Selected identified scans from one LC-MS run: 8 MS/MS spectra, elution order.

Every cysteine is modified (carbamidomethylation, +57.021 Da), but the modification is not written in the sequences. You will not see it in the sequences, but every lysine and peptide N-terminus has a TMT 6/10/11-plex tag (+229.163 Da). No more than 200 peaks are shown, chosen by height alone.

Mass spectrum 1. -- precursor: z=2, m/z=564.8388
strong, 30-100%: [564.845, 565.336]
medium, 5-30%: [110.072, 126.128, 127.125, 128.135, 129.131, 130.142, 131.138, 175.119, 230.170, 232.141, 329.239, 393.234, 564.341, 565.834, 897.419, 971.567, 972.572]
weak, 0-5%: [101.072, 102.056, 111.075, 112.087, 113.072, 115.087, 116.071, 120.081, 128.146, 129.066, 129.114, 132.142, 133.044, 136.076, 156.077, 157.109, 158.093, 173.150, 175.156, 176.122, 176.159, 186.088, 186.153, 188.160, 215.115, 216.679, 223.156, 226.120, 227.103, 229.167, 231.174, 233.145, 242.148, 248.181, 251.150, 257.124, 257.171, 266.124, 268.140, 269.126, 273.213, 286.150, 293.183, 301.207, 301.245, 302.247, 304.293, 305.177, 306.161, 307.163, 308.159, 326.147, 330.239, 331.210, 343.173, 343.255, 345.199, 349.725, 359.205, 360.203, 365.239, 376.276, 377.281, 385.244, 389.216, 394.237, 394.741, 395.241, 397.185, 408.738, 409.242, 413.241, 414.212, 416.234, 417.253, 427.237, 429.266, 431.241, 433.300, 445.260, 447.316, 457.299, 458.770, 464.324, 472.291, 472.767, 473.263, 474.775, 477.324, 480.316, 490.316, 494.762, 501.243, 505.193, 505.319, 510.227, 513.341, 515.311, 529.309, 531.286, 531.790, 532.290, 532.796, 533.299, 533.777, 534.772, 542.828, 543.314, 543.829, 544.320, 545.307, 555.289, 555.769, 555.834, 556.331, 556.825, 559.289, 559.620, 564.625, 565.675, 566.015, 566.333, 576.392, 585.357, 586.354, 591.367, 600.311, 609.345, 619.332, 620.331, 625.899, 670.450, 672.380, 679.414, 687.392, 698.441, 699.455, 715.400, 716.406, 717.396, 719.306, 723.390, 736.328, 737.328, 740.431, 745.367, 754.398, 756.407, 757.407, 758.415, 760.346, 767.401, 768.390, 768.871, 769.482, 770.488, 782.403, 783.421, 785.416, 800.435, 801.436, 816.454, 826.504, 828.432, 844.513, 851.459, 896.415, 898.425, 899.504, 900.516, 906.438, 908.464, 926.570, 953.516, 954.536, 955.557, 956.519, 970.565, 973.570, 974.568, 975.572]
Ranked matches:
1. VQQLAGQR [very high, 99%]
Monoisotopic mass: 1127.6614 Da
Share of listed intensity explained: 32%
Precursor neutral mass: 1127.663 Da
Interpreted peaks: 175.119 y1, 360.203 y3, 431.241 y4, 544.320 y5, 672.380 y6, 800.435 y7, 329.239 b1, 457.299 b2, 585.357 b3, 698.441 b4, 769.482 b5, 826.504 b6, 157.109 y1-18, 158.093 y1-17, 286.150 y2-17, 343.173 y3-17, 414.212 y4-17, 783.421 y7-17, 301.245 a1, 670.450 a4, 555.834 precursor-18(2+), 556.331 precursor-17(2+), 257.124 int. AGQ, 101.072 Q immonium, 112.087 R-17 immonium, 129.114 R immonium, 230.170 tag ion, 126.128 tag reporter, 127.125 tag reporter, 128.135 tag reporter, 129.131 tag reporter, 130.142 tag reporter, 131.138 tag reporter, 132.142 tag reporter iso1, 176.122 y1 iso1, 231.174 tag ion iso1, 302.247 a1 iso1, 330.239 b1 iso1, 770.488 b5 iso1, 801.436 y7 iso1

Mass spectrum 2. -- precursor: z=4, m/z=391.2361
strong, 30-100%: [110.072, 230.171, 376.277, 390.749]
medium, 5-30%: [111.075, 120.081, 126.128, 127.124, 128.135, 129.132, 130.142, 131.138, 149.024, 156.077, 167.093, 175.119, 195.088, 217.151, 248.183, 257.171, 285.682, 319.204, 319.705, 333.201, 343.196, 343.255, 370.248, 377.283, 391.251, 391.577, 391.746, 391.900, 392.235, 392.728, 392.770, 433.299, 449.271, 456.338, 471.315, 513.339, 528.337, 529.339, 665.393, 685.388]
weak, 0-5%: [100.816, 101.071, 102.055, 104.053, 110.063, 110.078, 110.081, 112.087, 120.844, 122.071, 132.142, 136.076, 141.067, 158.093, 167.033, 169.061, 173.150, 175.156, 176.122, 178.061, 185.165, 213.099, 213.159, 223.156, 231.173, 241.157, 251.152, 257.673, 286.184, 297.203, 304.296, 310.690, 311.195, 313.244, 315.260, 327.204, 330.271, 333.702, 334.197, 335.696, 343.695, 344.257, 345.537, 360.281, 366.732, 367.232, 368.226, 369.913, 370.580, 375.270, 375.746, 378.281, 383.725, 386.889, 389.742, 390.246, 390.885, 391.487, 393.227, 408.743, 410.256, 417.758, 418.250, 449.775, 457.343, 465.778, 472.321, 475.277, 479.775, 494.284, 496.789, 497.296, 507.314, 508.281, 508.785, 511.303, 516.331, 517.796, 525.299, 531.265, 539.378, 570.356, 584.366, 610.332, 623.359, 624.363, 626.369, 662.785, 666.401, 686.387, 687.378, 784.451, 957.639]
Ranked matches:
1. LQGHIVDGHK [very high, 99%]
Monoisotopic mass: 1560.9142 Da
Share of listed intensity explained: 59%
Precursor neutral mass: 1560.915 Da
Interpreted peaks: 376.277 y1, 513.339 y2, 257.171 y2(2+), 570.356 y3, 285.682 y3(2+), 685.388 y4, 343.196 y4(2+), 784.451 y5, 449.271 y6(2+), 517.796 y7(2+), 345.537 y7(3+), 610.332 y9(2+), 343.255 b1, 471.315 b2, 528.337 b3, 665.393 b4, 333.201 b4(2+), 496.789 b7(2+), 525.299 b8(2+), 383.725 y5-18(2+), 511.303 b3-17, 315.260 a1, 167.093 int. GH-28, 185.165 int. IV-28, 195.088 int. GH, 213.159 int. IV, 223.156 int. HI-28, 251.152 int. HI, 101.071 Q immonium, 110.072 H immonium, 230.171 tag ion, 126.128 tag reporter, 127.124 tag reporter, 128.135 tag reporter, 129.132 tag reporter, 130.142 tag reporter, 131.138 tag reporter, 111.075 H immonium iso1, 132.142 tag reporter iso1, 231.173 tag ion iso1, 257.673 y2(2+) iso1, 286.184 y3(2+) iso1, 333.702 b4(2+) iso1, 343.695 y4(2+) iso1, 344.257 b1 iso1, 377.283 y1 iso1, 449.775 y6(2+) iso1, 472.321 b2 iso1, 529.339 b3 iso1, 666.401 b4 iso1, 686.387 y4 iso1

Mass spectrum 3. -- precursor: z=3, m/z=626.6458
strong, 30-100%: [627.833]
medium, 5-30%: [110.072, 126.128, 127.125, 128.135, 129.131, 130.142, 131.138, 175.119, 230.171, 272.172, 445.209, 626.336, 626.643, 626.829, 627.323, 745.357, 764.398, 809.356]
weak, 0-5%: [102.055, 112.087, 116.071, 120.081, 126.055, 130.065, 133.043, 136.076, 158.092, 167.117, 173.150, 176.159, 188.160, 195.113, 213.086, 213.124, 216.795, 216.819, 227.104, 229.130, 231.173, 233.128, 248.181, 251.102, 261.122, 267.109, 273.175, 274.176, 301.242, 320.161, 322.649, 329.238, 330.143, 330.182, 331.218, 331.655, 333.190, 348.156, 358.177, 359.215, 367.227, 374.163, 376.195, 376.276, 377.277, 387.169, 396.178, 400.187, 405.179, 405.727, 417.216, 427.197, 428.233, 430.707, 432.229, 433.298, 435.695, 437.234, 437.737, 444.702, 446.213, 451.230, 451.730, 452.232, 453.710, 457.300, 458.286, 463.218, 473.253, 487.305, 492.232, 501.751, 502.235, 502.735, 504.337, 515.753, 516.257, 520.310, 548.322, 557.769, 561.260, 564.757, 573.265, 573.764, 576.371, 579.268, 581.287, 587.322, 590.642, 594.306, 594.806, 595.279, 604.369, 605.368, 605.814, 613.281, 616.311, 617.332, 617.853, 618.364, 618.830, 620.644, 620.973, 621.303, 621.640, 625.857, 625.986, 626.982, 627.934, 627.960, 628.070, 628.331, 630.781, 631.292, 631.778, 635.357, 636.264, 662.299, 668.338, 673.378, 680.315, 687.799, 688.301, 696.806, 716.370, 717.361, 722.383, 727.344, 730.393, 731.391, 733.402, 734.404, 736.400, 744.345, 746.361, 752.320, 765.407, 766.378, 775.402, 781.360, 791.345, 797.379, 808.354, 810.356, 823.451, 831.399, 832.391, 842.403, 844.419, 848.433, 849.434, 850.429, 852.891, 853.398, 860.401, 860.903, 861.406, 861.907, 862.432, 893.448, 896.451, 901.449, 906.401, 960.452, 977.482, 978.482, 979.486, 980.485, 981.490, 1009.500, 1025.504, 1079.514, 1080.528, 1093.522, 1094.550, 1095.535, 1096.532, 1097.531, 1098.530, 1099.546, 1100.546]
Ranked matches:
1. VQFCHEDDNQK [very high, 99%]
Monoisotopic mass: 1876.9143 Da
Share of listed intensity explained: 29%
Precursor neutral mass: 1876.916 Da
Interpreted peaks: 376.276 y1, 504.337 y2, 733.402 y4, 848.433 y5, 977.482 y6, 557.769 y7(2+), 329.238 b1, 457.300 b2, 604.369 b3, 764.398 b4, 901.449 b5, 451.230 b5(2+), 515.753 b6(2+), 573.265 b7(2+), 630.781 b8(2+), 687.799 b9(2+), 487.305 y2-17, 716.370 y4-17, 831.399 y5-17, 960.452 y6-17, 1096.532 y7-18, 564.757 b7-17(2+), 301.242 a1, 576.371 a3, 736.400 a4, 620.644 precursor-18(3+), 620.973 precursor-17(3+), 626.643 precursor(3+), 102.055 E immonium, 110.072 H immonium, 120.081 F immonium, 133.043 C(cam) immonium, 230.171 tag ion, 126.128 tag reporter, 127.125 tag reporter, 128.135 tag reporter, 129.131 tag reporter, 130.142 tag reporter, 131.138 tag reporter, 231.173 tag ion iso1, 377.277 y1 iso1, 451.730 b5(2+) iso1, 452.232 b5(2+) iso2, 516.257 b6(2+) iso1, 573.764 b7(2+) iso1, 605.368 b3 iso1, 621.303 precursor-17(3+) iso1, 621.640 precursor-17(3+) iso2, 626.982 precursor(3+) iso1, 688.301 b9(2+) iso1, 734.404 y4 iso1, 765.407 b4 iso1, 849.434 y5 iso1, 978.482 y6 iso1, 1097.531 y7-18 iso1, 1098.530 y7-18 iso2

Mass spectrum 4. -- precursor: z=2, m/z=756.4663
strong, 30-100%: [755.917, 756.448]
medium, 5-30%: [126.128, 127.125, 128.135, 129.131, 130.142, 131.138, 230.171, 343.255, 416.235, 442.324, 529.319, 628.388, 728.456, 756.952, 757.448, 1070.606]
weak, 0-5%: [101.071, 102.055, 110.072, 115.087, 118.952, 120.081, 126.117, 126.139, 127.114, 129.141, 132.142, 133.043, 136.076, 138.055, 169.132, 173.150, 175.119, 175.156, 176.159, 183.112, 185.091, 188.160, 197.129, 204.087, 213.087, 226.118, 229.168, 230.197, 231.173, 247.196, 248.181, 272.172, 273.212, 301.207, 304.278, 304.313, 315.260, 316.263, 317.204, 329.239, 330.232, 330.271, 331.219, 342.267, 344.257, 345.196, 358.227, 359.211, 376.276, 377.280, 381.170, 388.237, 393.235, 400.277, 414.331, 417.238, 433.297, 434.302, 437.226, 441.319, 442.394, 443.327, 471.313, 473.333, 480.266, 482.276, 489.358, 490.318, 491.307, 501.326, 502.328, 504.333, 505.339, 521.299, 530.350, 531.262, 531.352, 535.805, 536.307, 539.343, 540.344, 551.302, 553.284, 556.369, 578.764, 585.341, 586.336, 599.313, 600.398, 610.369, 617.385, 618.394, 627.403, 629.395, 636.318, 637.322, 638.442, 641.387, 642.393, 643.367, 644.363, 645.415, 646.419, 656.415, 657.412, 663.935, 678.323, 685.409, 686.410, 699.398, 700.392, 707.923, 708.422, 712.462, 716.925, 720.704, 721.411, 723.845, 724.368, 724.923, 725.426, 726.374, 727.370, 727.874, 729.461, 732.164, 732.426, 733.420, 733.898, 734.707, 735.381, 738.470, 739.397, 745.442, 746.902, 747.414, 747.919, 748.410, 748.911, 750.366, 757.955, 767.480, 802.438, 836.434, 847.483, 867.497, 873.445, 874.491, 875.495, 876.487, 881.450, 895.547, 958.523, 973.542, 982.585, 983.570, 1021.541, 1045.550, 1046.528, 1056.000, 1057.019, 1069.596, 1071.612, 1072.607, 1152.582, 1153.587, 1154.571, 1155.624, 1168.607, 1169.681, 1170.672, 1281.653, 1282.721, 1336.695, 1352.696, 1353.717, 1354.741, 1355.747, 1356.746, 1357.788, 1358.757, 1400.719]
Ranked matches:
1. IVPVEQSPGK [very high, 99%]
Monoisotopic mass: 1510.9125 Da
Share of listed intensity explained: 27%
Precursor neutral mass: 1510.918 Da
Interpreted peaks: 376.276 y1, 433.297 y2, 530.350 y3, 617.385 y4, 745.442 y5, 874.491 y6, 973.542 y7, 1070.606 y8, 535.805 y8(2+), 1169.681 y9, 585.341 y9(2+), 343.255 b1, 442.324 b2, 638.442 b4, 767.480 b5, 895.547 b6, 982.585 b7, 315.260 a1, 414.331 a2, 101.071 Q immonium, 102.055 E immonium, 230.171 tag ion, 126.117 tag reporter, 126.128 tag reporter, 127.125 tag reporter, 128.135 tag reporter, 129.131 tag reporter, 129.141 tag reporter, 130.142 tag reporter, 131.138 tag reporter, 132.142 tag reporter iso1, 231.173 tag ion iso1, 316.263 a1 iso1, 344.257 b1 iso1, 377.280 y1 iso1, 443.327 b2 iso1, 531.352 y3 iso1, 536.307 y8(2+) iso1, 618.394 y4 iso1, 875.495 y6 iso1, 1071.612 y8 iso1, 1072.607 y8 iso2

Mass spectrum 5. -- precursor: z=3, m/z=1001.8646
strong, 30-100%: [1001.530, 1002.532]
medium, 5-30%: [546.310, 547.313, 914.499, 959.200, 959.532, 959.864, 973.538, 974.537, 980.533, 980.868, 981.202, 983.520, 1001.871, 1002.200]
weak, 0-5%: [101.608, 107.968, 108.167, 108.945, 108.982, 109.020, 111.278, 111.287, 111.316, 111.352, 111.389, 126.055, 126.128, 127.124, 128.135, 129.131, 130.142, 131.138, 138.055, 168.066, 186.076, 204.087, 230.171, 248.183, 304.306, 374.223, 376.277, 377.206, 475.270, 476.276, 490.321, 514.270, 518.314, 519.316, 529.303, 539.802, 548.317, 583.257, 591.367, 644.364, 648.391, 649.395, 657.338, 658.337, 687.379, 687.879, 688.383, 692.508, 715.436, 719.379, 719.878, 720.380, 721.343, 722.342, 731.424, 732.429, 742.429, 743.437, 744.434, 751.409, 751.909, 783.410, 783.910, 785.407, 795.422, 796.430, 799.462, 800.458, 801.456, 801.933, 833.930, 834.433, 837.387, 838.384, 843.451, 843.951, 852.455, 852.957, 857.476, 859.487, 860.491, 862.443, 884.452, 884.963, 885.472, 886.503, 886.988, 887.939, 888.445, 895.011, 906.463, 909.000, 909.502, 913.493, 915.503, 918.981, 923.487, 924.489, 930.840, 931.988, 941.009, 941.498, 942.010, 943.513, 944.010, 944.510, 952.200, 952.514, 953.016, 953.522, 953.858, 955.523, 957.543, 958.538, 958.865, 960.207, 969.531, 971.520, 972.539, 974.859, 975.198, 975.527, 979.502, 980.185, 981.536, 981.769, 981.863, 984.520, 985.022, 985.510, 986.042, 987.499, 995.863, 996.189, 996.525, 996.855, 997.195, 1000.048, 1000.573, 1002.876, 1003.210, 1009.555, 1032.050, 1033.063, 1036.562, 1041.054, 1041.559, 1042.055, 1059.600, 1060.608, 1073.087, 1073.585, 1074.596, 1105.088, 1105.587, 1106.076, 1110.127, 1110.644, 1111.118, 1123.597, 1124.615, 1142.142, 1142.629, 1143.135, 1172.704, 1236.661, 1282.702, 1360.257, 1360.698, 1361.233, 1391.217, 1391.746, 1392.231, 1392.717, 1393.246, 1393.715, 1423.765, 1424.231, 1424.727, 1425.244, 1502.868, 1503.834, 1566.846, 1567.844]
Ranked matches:
1. M[Oxidation]QTDKPFDQTTISLQM[Oxidation]GTNK [very high, 99%]
Monoisotopic mass: 3002.5661 Da
Share of listed intensity explained: 29%
Precursor neutral mass: 3002.572 Da
Interpreted peaks: 376.277 y1, 490.321 y2, 591.367 y3, 648.391 y4, 795.422 y5, 923.487 y6, 1036.562 y7, 1123.597 y8, 1236.661 y9, 1566.846 y12, 783.910 y12(2+), 1142.142 y16(2+), 377.206 b1, 721.343 b4, 539.802 b5(2+), 719.379 b8(2+), 783.410 b9(2+), 833.930 b10(2+), 884.452 b11(2+), 941.009 b12(2+), 1041.054 b14(2+), 1105.088 b15(2+), 731.424 y5-64, 859.487 y6-64, 906.463 y6-17, 1059.600 y8-64, 1110.127 y16-64(2+), 657.338 b4-64, 931.988 b12-18(2+), 1032.050 b14-18(2+), 980.533 precursor-64(3+), 995.863 precursor-18(3+), 1001.871 precursor(3+), 230.171 tag ion, 126.128 tag reporter, 127.124 tag reporter, 128.135 tag reporter, 129.131 tag reporter, 130.142 tag reporter, 131.138 tag reporter, 649.395 y4 iso1, 658.337 b4-64 iso1, 719.878 b8(2+) iso1, 720.380 b8(2+) iso2, 722.342 b4 iso1, 732.429 y5-64 iso1, 796.430 y5 iso1, 834.433 b10(2+) iso1, 860.491 y6-64 iso1, 924.489 y6 iso1, 980.868 precursor-64(3+) iso1, 981.202 precursor-64(3+) iso2, 981.536 precursor-64(3+) iso3, 996.189 precursor-18(3+) iso1, 996.525 precursor-18(3+) iso2, 996.855 precursor-18(3+) iso3, 1002.200 precursor(3+) iso1, 1041.559 b14(2+) iso1, 1042.055 b14(2+) iso2, 1060.608 y8-64 iso1, 1105.587 b15(2+) iso1, 1567.844 y12 iso1

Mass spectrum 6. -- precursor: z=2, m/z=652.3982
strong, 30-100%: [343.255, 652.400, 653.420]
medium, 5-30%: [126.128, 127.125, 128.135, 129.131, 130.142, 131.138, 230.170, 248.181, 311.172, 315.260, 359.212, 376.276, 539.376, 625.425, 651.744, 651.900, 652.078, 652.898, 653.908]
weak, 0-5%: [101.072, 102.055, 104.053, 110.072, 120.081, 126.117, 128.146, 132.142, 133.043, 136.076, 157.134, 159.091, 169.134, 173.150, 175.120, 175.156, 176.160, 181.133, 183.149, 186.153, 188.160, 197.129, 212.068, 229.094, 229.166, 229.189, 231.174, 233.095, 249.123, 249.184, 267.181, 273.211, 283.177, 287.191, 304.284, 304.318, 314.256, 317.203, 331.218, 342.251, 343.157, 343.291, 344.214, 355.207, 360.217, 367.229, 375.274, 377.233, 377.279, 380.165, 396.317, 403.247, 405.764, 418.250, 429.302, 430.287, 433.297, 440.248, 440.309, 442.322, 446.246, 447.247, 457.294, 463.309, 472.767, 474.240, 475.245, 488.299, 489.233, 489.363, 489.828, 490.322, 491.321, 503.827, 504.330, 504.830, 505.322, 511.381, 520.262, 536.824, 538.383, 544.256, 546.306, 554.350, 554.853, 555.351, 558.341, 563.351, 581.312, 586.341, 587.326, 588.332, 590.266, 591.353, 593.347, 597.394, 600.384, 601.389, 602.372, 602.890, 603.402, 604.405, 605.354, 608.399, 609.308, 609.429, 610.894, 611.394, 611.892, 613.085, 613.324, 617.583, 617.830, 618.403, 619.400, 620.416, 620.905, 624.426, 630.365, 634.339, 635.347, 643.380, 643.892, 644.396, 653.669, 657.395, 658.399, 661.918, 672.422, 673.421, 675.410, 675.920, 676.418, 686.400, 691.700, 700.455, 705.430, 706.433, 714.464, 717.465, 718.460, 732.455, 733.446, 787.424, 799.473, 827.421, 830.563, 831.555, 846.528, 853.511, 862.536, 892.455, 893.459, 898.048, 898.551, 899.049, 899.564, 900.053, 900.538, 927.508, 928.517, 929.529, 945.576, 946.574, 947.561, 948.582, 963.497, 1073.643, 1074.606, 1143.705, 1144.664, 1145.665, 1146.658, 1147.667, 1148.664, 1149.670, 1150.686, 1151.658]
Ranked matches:
1. EDLVLEK [high, 90%]
Monoisotopic mass: 1302.7801 Da
Share of listed intensity explained: 40%
Precursor neutral mass: 1302.782 Da
Interpreted peaks: 376.276 y1, 505.322 y2, 618.403 y3, 717.465 y4, 830.563 y5, 945.576 y6, 359.212 b1, 474.240 b2, 587.326 b3, 686.400 b4, 799.473 b5, 928.517 b6, 488.299 y2-17, 600.384 y3-18, 700.455 y4-17, 331.218 a1, 446.246 a2, 658.399 a4, 643.380 precursor-18(2+), 643.892 precursor-17(2+), 652.400 precursor(2+), 102.055 E immonium, 230.170 tag ion, 126.117 tag reporter, 126.128 tag reporter, 127.125 tag reporter, 128.135 tag reporter, 129.131 tag reporter, 130.142 tag reporter, 131.138 tag reporter, 132.142 tag reporter iso1, 231.174 tag ion iso1, 360.217 b1 iso1, 377.279 y1 iso1, 447.247 a2 iso1, 475.245 b2 iso1, 588.332 b3 iso1, 644.396 precursor-17(2+) iso1, 652.898 precursor(2+) iso1, 929.529 b6 iso1, 946.574 y6 iso1

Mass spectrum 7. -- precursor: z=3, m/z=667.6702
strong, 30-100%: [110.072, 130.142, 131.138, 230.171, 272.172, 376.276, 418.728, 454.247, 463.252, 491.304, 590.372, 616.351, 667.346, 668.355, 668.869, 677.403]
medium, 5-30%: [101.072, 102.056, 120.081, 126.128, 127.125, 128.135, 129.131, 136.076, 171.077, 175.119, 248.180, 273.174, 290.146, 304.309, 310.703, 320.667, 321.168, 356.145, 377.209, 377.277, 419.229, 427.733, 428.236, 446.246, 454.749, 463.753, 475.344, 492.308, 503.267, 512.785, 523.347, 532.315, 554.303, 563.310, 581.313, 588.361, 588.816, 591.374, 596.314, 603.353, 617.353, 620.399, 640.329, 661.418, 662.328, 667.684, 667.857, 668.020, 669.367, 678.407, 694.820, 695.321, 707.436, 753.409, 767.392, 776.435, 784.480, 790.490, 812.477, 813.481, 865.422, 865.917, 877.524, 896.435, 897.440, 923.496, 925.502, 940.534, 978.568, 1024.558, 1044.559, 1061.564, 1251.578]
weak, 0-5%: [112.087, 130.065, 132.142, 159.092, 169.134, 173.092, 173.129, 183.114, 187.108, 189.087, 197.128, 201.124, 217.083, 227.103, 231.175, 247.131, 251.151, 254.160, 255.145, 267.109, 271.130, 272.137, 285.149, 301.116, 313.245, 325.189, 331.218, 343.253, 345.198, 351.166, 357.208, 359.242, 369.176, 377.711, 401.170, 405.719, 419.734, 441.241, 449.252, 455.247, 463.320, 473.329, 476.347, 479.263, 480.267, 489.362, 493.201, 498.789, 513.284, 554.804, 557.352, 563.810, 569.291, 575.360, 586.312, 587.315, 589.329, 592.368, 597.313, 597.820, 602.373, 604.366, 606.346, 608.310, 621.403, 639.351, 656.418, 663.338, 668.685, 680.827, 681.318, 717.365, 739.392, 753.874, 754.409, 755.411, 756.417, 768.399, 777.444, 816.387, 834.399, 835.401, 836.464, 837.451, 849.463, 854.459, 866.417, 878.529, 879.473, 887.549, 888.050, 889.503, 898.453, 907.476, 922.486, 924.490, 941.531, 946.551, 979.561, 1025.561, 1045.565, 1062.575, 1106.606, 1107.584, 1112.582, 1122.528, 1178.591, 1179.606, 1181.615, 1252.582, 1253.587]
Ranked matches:
1. YSTWEPEEHILDPR [very high, 98%]
Monoisotopic mass: 1999.9842 Da
Share of listed intensity explained: 27%
Precursor neutral mass: 1999.989 Da
Interpreted peaks: 175.119 y1, 272.172 y2, 879.473 y7, 581.313 b3, 767.392 b4, 896.435 b5, 1122.528 b7, 1251.578 b8, 694.820 b9(2+), 865.422 b12(2+), 254.160 y2-18, 255.145 y2-17, 563.310 b3-18, 356.145 int. EPE, 479.263 int. HILD, 493.201 int. PEEH, 102.056 E immonium, 110.072 H immonium, 112.087 R-17 immonium, 136.076 Y immonium, 159.092 W immonium, 230.171 tag ion, 126.128 tag reporter, 127.125 tag reporter, 128.135 tag reporter, 129.131 tag reporter, 130.142 tag reporter, 131.138 tag reporter, 132.142 tag reporter iso1, 231.175 tag ion iso1, 273.174 y2 iso1, 695.321 b9(2+) iso1, 768.399 b4 iso1, 865.917 b12(2+) iso1, 866.417 b12(2+) iso2, 897.440 b5 iso1, 1252.582 b8 iso1, 1253.587 b8 iso2

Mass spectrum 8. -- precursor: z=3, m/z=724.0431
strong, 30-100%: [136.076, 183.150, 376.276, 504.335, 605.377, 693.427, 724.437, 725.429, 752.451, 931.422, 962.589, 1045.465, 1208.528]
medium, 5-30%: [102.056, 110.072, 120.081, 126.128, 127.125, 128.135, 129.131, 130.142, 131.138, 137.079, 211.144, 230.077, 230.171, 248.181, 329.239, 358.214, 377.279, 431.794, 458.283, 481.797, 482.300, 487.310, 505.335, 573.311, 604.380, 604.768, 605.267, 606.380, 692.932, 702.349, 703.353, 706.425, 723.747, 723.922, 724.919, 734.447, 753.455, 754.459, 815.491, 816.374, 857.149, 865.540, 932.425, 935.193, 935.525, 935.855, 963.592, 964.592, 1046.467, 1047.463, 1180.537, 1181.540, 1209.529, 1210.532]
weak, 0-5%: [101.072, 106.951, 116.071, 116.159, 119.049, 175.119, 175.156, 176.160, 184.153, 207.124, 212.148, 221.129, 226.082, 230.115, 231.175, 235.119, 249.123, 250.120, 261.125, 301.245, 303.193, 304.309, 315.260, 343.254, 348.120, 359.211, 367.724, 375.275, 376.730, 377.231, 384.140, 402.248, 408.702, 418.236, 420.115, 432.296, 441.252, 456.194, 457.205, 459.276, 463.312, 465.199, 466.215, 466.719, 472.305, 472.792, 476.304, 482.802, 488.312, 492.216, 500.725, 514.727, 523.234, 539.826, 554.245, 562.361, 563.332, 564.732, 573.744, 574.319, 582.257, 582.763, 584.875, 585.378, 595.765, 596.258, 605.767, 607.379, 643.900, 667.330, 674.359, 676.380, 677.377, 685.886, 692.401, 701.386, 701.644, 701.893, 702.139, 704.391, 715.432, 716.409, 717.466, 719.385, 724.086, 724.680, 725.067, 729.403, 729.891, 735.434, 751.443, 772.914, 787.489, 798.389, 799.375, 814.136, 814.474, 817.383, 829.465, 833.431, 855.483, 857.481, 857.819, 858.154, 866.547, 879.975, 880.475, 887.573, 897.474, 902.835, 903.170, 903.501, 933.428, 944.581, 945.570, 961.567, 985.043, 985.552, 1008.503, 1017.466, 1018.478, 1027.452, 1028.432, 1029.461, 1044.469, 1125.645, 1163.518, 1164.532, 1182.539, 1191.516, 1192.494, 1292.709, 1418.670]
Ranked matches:
1. VEDENDNYPIFTQK [very high, 99%]
Monoisotopic mass: 2169.0996 Da
Share of listed intensity explained: 66%
Precursor neutral mass: 2169.107 Da
Interpreted peaks: 376.276 y1, 504.335 y2, 605.377 y3, 303.193 y3(2+), 752.451 y4, 376.730 y4(2+), 865.540 y5, 962.589 y6, 481.797 y6(2+), 1125.645 y7, 563.332 y7(2+), 329.239 b1, 458.283 b2, 573.311 b3, 702.349 b4, 931.422 b6, 1045.465 b7, 1208.528 b8, 1418.670 b10, 487.310 y2-17, 734.447 y4-18, 735.434 y4-17, 367.724 y4-18(2+), 944.581 y6-18, 945.570 y6-17, 472.792 y6-18(2+), 798.389 b5-18, 799.375 b5-17, 1027.452 b7-18, 1028.432 b7-17, 1191.516 b8-17, 301.245 a1, 674.359 a4, 1017.466 a7, 1180.537 a8, 183.150 int. PI-28, 211.144 int. PI, 221.129 int. FT-28, 230.077 int. ND, 230.115 int. TQ, 249.123 int. FT, 261.125 int. YP, 358.214 int. PIF, 101.072 Q immonium, 102.056 E immonium, 120.081 F immonium, 136.076 Y immonium, 230.171 tag ion, 126.128 tag reporter, 127.125 tag reporter, 128.135 tag reporter, 129.131 tag reporter, 130.142 tag reporter, 131.138 tag reporter, 137.079 Y immonium iso1, 184.153 int. PI-28 iso1, 212.148 int. PI iso1, 231.175 tag ion iso1, 377.231 y4(2+) iso1, 377.279 y1 iso1, 482.300 y6(2+) iso1, 482.802 y6(2+) iso2, 488.312 y2-17 iso1, 505.335 y2 iso1, 574.319 b3 iso1, 606.380 y3 iso1, 607.379 y3 iso2, 703.353 b4 iso1, 753.455 y4 iso1, 754.459 y4 iso2, 866.547 y5 iso1, 932.425 b6 iso1, 933.428 b6 iso2, 963.592 y6 iso1, 964.592 y6 iso2, 1018.478 a7 iso1, 1046.467 b7 iso1, 1047.463 b7 iso2, 1181.540 a8 iso1, 1182.539 a8 iso2, 1209.529 b8 iso1, 1210.532 b8 iso2

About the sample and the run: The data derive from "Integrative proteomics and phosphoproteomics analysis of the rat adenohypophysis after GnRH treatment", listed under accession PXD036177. The sample was prepared from Rattus norvegicus. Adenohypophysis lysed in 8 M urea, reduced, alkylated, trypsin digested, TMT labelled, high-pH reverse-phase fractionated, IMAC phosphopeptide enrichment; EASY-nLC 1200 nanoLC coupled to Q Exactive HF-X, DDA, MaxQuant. Conditions of this sample: material: adenohypophysis; multiplexed conditions: negative control and GnRH (gonadorelin) treated. Proteins were digested with trypsin. The technique used to fragment the peptides was HCD.